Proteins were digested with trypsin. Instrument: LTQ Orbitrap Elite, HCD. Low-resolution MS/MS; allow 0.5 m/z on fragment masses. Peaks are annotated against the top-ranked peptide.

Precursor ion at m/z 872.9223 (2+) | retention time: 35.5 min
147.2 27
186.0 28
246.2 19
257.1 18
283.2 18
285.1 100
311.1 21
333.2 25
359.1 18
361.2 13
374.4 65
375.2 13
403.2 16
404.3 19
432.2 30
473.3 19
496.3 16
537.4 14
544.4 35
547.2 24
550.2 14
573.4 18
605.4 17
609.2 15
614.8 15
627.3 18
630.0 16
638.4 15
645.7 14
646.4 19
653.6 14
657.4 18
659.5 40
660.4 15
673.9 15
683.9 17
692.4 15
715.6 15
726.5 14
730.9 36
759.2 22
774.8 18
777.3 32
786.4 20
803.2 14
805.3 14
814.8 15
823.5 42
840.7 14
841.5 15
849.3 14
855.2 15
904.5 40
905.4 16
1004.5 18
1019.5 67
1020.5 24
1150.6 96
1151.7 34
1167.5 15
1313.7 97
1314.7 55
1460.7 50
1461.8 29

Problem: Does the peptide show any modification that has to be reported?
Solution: No, none.

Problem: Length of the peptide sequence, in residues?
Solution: It contains 15 residues.

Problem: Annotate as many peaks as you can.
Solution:
147.2  y1
246.2  y2
374.4  y3
473.3  y4
544.4  y5
659.5  y6
904.5  y8
1019.5  y9
1150.6  y10
1313.7  y11
657.4  y11^2
1460.7  y12
730.9  y12^2
823.5  y14^2
285.1  b3
432.2  b4
726.5  b6
841.5  b7
257.1  a3
404.3  a4
375.2  y3 isotope
660.4  y6 isotope
905.4  y8 isotope
1020.5  y9 isotope
1151.7  y10 isotope
1314.7  y11 isotope
1461.8  y12 isotope

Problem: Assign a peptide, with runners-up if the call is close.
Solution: VGQFYMDNMDAVKVK, very strong, 99%

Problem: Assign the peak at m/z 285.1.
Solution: mz=285.1; ion=b3; description=the first 3 residues (VGQ), charge 1+

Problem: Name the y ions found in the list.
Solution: y1, y2, y3, y4, y5, y6, y8, y9, y10, y11, y12 and y14.

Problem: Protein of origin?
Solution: Extracellular solute-binding protein family 1 (Ccel_2112, B8I424, Ruminiclostridium cellulolyticum), residues 390 to 404.